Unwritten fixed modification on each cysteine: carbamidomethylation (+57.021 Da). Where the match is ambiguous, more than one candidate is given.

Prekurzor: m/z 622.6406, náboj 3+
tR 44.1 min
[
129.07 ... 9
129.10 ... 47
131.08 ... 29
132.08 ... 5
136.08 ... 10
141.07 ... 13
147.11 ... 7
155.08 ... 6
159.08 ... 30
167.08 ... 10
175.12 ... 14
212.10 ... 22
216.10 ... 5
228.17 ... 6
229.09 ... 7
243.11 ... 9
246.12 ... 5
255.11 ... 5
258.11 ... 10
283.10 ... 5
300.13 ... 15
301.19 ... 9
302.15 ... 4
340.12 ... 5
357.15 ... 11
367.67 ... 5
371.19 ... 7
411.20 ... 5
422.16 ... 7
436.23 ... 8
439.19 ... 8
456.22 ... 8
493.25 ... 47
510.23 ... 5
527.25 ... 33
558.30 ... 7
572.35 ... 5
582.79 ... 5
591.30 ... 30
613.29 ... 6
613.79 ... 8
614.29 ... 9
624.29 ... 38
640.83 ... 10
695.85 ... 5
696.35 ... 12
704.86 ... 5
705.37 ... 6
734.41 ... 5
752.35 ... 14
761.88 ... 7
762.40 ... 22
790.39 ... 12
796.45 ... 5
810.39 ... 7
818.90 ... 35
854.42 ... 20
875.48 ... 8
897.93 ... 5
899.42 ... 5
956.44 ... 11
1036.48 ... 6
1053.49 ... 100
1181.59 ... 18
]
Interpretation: ASAGGNQVKPGFQMGGGFR [99%]
Formula: C80H124N26O24S | Monoisotopic mass: 1864.9002 Da | Precursor error: -0.1 ppm | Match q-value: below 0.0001 | Measured neutral mass: 1864.900 Da | Stretches of unproven order: G16-F18
Assignments:
[
129.07 ... 9 "int. AG"
129.10 ... 47 "?"
131.08 ... 29 "a2"
132.08 ... 5 "?"
136.08 ... 10 "?"
141.07 ... 13 "b2-H2O"
147.11 ... 7 "?"
155.08 ... 6 "int. PG"
159.08 ... 30 "b2"
167.08 ... 10 "?"
175.12 ... 14 "y1"
212.10 ... 22 "b3-H2O"
216.10 ... 5 "int. SAG"
228.17 ... 6 "int. VK"
229.09 ... 7 "int. GGN"
243.11 ... 9 "int. NQ"
246.12 ... 5 "?"
255.11 ... 5 "?"
258.11 ... 10 "?"
283.10 ... 5 "?"
300.13 ... 15 "int. GNQ"
301.19 ... 9 "?"
302.15 ... 4 "int. PGF"
340.12 ... 5 "?"
357.15 ... 11 "int. GGNQ"
367.67 ... 5 "?"
371.19 ... 7 "?"
411.20 ... 5 "?"
422.16 ... 7 "?"
436.23 ... 8 "y4"
439.19 ... 8 "?"
456.22 ... 8 "?"
493.25 ... 47 "y5"
510.23 ... 5 "?"
527.25 ... 33 "y10^2+"
558.30 ... 7 "?"
572.35 ... 5 "?"
582.79 ... 5 "y11-NH3^2+"
591.30 ... 30 "y11^2+"
613.29 ... 6 "?"
613.79 ... 8 "?"
614.29 ... 9 "?"
624.29 ... 38 "y6"
640.83 ... 10 "y12^2+"
695.85 ... 5 "?"
696.35 ... 12 "y13-NH3^2+"
704.86 ... 5 "y13^2+"
705.37 ... 6 "y13^2+ M+1"
734.41 ... 5 "?"
752.35 ... 14 "y7"
761.88 ... 7 "y14^2+"
762.40 ... 22 "?"
790.39 ... 12 "y15^2+"
796.45 ... 5 "?"
810.39 ... 7 "y16-NH3^2+"
818.90 ... 35 "y16^2+"
854.42 ... 20 "y17^2+"
875.48 ... 8 "?"
897.93 ... 5 "y18^2+"
899.42 ... 5 "y8"
956.44 ... 11 "y9"
1036.48 ... 6 "y10-NH3"
1053.49 ... 100 "y10"
1181.59 ... 18 "y11"
]

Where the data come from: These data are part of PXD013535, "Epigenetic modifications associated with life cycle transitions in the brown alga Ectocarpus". Origin (species): Ectocarpus siliculosus. Experimental condition: strain: Ec32; material: histones from isolated nuclei; extract: acid-extracted histones, SDS-PAGE gel band, protease digest. The digestion used trypsin. MS2 spectra: HCD, acquired on Q Exactive HF-X.